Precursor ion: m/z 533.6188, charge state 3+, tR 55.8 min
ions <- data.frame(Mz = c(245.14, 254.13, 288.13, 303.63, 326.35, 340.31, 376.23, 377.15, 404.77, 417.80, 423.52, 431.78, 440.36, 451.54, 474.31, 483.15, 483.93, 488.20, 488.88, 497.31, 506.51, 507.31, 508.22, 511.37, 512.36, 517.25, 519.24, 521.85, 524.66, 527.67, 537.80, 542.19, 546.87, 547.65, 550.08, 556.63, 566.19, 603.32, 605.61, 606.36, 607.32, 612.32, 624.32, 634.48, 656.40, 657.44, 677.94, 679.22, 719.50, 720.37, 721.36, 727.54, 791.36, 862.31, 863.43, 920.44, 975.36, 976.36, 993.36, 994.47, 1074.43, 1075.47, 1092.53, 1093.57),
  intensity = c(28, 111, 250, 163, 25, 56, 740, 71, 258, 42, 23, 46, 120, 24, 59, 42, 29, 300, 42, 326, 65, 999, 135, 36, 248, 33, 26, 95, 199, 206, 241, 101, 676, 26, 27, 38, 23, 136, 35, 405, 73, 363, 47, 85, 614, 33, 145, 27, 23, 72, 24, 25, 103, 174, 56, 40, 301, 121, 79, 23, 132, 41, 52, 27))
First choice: EDSPQSHVLVMK[+229.1629]
Assignment confidence: 99%
PTMs: a TMT 6/10/11-plex tag on K12 | Error: +0.6 ppm | Explained intensity: 64% | Bond coverage: 7 of 11 | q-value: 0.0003 | Taxon: Homo sapiens | Neutral mass: 1597.835 Da | Order not fixed by the main ion series: E1-D2, P4-Q5, S6-V8
Ion assignments:
376.23 → y(1)
507.31 → y(2)
254.13 → y(2)^2
606.36 → y(3)
303.63 → y(3)^2
719.50 → y(4)
521.85 → y(7)^2
634.48 → y(9)^2
677.94 → y(10)^2
245.14 → b(2)
993.36 → b(9)
497.31 → b(9)^2
1092.53 → b(10)
546.87 → b(10)^2
612.32 → b(11)^2
862.31 → b(8)-H2O
488.20 → b(9)-H2O^2
1074.43 → b(10)-H2O
537.80 → b(10)-H2O^2
603.32 → b(11)-H2O^2
527.67 → precursor-H2O^3
377.15 → y(1) iso1
508.22 → y(2) iso1
607.32 → y(3) iso1
863.43 → b(8)-H2O iso1
994.47 → b(9) iso1
1075.47 → b(10)-H2O iso1
1093.57 → b(10) iso1

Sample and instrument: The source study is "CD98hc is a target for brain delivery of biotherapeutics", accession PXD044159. Taxonomy: Homo sapiens. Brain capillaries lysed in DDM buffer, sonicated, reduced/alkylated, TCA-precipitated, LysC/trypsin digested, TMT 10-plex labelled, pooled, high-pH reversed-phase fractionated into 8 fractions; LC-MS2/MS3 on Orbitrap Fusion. The peptides result from digestion with trypsin. Fragmentation by CID; spectra measured on Orbitrap Fusion. Low-resolution MS/MS; allow 0.5 m/z on fragment masses.